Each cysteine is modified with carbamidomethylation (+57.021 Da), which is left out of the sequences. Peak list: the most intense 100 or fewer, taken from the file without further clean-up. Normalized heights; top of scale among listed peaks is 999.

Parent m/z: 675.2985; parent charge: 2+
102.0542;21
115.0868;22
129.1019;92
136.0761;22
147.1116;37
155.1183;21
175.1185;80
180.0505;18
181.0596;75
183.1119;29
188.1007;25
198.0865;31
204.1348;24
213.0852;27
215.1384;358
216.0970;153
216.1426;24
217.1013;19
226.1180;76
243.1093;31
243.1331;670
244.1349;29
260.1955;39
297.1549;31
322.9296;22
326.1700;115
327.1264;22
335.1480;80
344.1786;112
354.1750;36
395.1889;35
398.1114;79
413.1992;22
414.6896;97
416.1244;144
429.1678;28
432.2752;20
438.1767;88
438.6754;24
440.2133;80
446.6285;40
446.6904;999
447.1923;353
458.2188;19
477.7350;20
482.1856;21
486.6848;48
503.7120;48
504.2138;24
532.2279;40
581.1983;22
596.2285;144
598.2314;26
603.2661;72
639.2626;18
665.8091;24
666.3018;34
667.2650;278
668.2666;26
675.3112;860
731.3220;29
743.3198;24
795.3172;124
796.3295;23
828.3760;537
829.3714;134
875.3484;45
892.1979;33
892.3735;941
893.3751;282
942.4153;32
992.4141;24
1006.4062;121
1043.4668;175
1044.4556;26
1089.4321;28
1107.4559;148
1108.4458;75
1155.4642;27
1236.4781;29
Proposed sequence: IETNPQANM[Oxidation]CR, probability 99%
Formula: C52H88N18O20S2
Monoisotopic mass: 1348.5864 Da
Precursor error: -2.9 ppm
Source protein: AP-2 complex subunit alpha-2 (ap2a1-1, Q86KI1)
Protein positions: 956-966
Organism: Dictyostelium discoideum
Neutral mass: 1348.582 Da
Fragment assignments: 175.1185: y1 +R, 335.1480: y2 +C, 482.1856: y3 +M[Oxidation], 596.2285: y4 +N, 667.2650: y5 +A, 795.3172: y6 +Q, 892.3735: y7 +P, 446.6904: y7^2, 1006.4062: y8 +N, 503.7120: y8^2, 1107.4559: y9 +T, 243.1331: b2 +IE, 344.1786: b3 +T, 458.2188: b4 +N, 532.2279: y4-CH4SO, 603.2661: y5-CH4SO, 731.3220: y6-CH4SO, 828.3760: y7-CH4SO, 875.3484: y7-NH3, 414.6896: y7-CH4SO^2, 438.1767: y7-NH3^2, 942.4153: y8-CH4SO, 1043.4668: y9-CH4SO, 1089.4321: y9-H2O, 326.1700: b3-H2O, 440.2133: b4-H2O, 215.1384: a2, 666.3018: precursor-H2O^2, 188.1007: internal TN-CO, 198.0865: internal TN-H2O, 216.0970: internal TN, 226.1180: internal PQ, 297.1549: internal PQA, 102.0542: E immonium, 216.1426: a2 13C, 217.1013: internal TN 13C, 244.1349: b2 13C, 438.6754: y7-NH3^2 13C, 447.1923: y7^2 13C, 504.2138: y8^2 13C, 668.2666: y5 13C, 893.3751: y7 13C

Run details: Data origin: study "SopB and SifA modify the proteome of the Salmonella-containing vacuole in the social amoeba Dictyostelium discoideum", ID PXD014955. Organisms in this study: Dictyostelium discoideum and Salmonella enterica subsp. enterica serovar Typhimurium str. 14028S. Vacuole-enriched fractions run on NuPAGE 4-12% gel, each lane cut into 10 slices, reduced, alkylated, in-gel trypsin digestion, C18 desalting; nano-LC (EASY-nLC 1000, 15 cm C18, 30 min gradient) on Q Exactive Plus, DDA top-10 HCD. The sample: fraction: gel slice 3. Digestion was done with trypsin. Fragmentation = HCD.